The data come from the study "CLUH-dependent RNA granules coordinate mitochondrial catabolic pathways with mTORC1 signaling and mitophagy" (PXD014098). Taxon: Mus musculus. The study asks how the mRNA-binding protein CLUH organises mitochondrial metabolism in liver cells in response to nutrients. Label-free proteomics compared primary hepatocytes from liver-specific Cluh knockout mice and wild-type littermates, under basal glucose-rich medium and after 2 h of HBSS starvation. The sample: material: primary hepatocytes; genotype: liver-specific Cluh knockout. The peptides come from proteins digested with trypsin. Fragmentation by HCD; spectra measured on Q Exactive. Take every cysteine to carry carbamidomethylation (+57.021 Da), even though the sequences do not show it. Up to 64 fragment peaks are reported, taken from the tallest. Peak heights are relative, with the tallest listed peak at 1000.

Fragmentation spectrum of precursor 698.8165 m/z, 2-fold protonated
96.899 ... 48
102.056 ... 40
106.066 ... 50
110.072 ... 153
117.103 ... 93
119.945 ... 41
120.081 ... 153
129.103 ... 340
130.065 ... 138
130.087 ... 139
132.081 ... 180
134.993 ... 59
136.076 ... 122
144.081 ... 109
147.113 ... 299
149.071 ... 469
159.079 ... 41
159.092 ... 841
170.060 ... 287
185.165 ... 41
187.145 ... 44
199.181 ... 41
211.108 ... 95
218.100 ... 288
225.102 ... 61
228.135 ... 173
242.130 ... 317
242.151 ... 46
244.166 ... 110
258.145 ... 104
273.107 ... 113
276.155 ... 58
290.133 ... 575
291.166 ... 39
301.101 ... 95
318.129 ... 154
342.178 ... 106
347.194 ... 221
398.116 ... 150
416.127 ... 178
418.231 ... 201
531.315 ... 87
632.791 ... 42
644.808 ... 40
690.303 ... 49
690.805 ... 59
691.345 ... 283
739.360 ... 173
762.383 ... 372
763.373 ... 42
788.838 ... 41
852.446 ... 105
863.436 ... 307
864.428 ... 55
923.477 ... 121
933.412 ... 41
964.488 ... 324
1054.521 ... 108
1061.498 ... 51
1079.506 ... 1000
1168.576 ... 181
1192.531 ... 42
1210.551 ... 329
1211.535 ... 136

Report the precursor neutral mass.
It is 1395.618 Da, since (m/z − 1.00728) × 2 gives that value.

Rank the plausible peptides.
WMDTTACLAAEK (confidence 99%)

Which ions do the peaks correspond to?
1079.506 y10 | 159.092 immonium W | 290.133 a2 | 762.383 y7 | 129.103 y1-H2O | 1210.551 y11 | 964.488 y9 | 863.436 y8 | 147.113 y1 | 691.345 y6 | 347.194 y3 | 418.231 y4 | 318.129 b2 | 130.087 y1-NH3 | 258.145 y2-H2O | 531.315 y5 | 690.805 p-NH3++ isotope | 276.155 y2 | 1061.498 y10-H2O | 690.303 p-NH3++ | 1192.531 y11-H2O | 102.056 immonium E

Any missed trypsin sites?
None present.

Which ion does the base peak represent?
At m/z 1079.506: y10, corresponding to the last 10 residues (DTTACLAAEK), charge 1+.

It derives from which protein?
Acetyl-coenzyme A thioesterase (Acot12, Q9DBK0), residues 35 to 46.